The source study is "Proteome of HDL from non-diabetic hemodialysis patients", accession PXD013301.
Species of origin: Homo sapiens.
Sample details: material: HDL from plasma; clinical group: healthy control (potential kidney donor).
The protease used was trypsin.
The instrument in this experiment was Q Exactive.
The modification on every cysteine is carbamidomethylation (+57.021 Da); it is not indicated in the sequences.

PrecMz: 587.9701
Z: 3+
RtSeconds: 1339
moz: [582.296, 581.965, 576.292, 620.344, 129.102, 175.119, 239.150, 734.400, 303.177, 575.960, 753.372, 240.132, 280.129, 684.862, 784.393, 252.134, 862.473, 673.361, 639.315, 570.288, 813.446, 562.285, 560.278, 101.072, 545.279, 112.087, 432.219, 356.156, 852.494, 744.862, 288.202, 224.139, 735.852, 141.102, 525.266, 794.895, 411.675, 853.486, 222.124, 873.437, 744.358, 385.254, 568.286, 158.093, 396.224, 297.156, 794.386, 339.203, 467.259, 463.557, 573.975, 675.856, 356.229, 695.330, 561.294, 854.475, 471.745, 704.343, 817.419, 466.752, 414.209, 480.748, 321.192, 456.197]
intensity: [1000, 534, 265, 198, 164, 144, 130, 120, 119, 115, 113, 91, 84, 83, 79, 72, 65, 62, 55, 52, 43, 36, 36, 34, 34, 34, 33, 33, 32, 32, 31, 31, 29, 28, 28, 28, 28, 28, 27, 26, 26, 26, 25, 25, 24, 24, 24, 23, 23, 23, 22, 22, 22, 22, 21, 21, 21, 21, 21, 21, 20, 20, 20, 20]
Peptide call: QKVEPLRAELQEGAR with a calcium ion in place of two protons (+37.947 Da); the site is not settled
P(correct): 90%
Protein's organism: Homo sapiens | Precursor neutral mass: 1760.888 Da
What each peak is:
- y1 +R, 175.119
- y3 +GA, 303.177
- y4 +E, 432.219
- y5 +Q, 560.278
- y6 +L, 673.361
- y8 +AE, 873.437
- y11^2+ +PLR, 620.344
- y13^2+ +VE(ca), 753.372
- y14^2+ +K, 817.419
- y14^3+, 545.279
- b3 +QKV, 356.229
- b8^2+, 480.748
- b14^2+, 794.386
- y1-17, 158.093
- y4-18, 414.209
- y7-18, 784.393
- y12-17^2+, 695.330
- y13-18^2+, 744.358
- y13-17^2+, 744.862
- b2-18, 239.150
- b2-17, 240.132
- b3-17, 339.203
- b8-18^2+, 471.745
- a1, 101.072
- prec-18^3+, 581.965
- prec-17^3+, 582.296
- Imm-R-17, 112.087
- b14^2+ M+1, 794.895